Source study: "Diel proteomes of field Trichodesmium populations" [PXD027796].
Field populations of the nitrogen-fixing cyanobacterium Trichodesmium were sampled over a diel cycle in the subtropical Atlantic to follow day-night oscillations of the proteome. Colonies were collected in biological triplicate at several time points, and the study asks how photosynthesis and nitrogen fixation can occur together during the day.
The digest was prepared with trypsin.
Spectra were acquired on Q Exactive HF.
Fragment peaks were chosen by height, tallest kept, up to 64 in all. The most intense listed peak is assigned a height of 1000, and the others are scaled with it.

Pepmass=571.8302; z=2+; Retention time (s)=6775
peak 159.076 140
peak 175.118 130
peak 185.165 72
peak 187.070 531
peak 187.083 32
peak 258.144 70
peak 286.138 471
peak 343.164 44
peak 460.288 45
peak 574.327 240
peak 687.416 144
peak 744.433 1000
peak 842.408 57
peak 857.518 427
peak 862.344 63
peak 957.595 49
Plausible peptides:
  GEVIGINTAIR - 99%
Mass error: +0.3 ppm
Matched intensity: 91%
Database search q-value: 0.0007
Residues the ladder does not order: G1-E2, T8-I10
Identified fragments: [(744.43, "y7"), (187.07, "b2"), (286.14, "b3"), (857.52, "y8"), (574.33, "y5"), (687.42, "y6"), (159.08, "a2"), (175.12, "y1"), (258.14, "a3"), (460.29, "y4")]